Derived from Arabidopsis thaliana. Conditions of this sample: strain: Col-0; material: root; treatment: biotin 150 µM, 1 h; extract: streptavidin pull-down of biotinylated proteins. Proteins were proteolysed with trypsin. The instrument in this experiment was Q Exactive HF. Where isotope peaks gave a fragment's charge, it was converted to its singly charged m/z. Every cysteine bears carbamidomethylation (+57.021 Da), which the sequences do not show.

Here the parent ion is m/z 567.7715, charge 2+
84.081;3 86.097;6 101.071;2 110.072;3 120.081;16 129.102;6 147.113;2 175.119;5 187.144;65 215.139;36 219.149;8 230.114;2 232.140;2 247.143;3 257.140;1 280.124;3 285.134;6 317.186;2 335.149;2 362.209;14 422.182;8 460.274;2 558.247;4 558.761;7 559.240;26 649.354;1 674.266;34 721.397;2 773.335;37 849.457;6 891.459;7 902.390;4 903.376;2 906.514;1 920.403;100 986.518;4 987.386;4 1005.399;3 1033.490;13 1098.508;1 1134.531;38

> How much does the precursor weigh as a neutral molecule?
1133.528 Da, from (m/z − 1.00728) × 2.

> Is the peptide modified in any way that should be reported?
Negative.

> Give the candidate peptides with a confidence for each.
TLFVDHSCR
Confidence: 0.99

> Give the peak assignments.
86.097 (L/I immonium); 110.072 (H immonium); 120.081 (F immonium); 175.119 (y(1)); 187.144 (a(2)); 215.139 (b(2)); 219.149 (int. FV-CO); 247.143 (int. FV); 280.124 (y(4)++); 335.149 (y(2)); 362.209 (b(3)); 422.182 (y(3)); 558.761 (precursor-H2O++); 559.240 (y(4)); 674.266 (y(5)); 773.335 (y(6)); 902.390 (y(7)-H2O); 903.376 (y(7)-NH3); 920.403 (y(7)); 1033.490 (y(8)); 1134.531 (precursor)

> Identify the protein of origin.
Topless-related protein 1 (TPR1, Q0WV90), residues 197 to 205 (not unique: other genes encoding it, 3).

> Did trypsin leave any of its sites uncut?
None present.

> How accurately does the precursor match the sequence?
The m/z calculates to 567.7717, so the error is -0.3 ppm.